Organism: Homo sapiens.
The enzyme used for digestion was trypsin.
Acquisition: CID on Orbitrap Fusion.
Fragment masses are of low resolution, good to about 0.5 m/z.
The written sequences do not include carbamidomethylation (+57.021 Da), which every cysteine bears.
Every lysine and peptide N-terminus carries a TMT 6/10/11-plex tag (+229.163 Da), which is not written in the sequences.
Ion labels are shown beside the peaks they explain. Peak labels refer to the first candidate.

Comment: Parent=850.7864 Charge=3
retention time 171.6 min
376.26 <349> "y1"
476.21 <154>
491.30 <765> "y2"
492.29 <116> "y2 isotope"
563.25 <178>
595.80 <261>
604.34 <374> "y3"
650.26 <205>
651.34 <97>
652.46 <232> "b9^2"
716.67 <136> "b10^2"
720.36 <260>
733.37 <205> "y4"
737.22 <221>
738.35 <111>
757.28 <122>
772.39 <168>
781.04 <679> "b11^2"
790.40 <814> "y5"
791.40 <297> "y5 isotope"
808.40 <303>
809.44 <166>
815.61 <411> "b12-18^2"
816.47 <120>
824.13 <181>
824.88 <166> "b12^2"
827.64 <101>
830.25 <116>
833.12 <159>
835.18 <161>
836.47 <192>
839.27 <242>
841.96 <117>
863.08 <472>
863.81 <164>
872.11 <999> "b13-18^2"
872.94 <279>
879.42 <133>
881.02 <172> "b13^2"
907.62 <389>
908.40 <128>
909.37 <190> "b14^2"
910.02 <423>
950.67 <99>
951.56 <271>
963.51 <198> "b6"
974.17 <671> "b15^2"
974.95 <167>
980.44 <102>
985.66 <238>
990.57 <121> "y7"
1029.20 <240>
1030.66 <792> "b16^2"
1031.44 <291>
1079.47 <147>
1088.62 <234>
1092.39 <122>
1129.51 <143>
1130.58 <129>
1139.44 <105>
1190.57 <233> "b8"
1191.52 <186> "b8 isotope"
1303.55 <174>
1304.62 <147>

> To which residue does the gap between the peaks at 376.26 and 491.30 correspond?
A residue mass of 115.03, that of aspartate (D), matches the observed gap of 115.04.

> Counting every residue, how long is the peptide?
Number of residues: 18.

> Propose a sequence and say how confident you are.
- ETDQM[+15.9949]LQVLQESLGELDK, 99%